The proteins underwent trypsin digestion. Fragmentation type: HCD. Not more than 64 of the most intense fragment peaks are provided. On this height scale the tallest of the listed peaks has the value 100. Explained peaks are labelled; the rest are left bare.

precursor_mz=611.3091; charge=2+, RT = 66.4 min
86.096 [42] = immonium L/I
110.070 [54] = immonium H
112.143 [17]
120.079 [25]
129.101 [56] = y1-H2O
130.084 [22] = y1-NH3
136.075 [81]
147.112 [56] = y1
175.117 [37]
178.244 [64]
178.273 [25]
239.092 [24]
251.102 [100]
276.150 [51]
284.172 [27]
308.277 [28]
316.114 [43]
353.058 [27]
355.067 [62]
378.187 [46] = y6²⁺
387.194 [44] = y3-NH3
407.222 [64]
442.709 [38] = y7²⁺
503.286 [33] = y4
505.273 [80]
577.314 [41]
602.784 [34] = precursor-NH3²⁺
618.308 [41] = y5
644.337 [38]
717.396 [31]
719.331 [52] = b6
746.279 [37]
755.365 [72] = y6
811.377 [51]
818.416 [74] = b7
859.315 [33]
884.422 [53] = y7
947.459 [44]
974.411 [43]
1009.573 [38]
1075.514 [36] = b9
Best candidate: [Gln->pyro-Glu]-QLIEHDVQEK, probability 99%
Formula: C53H84N14O19 | Intensity explained: 40% | Cleavages seen: 6 of 9 | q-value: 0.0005 | Observed mass: 1220.604 Da | Residues whose order the peaks leave open: Q1-I3, Q8-E9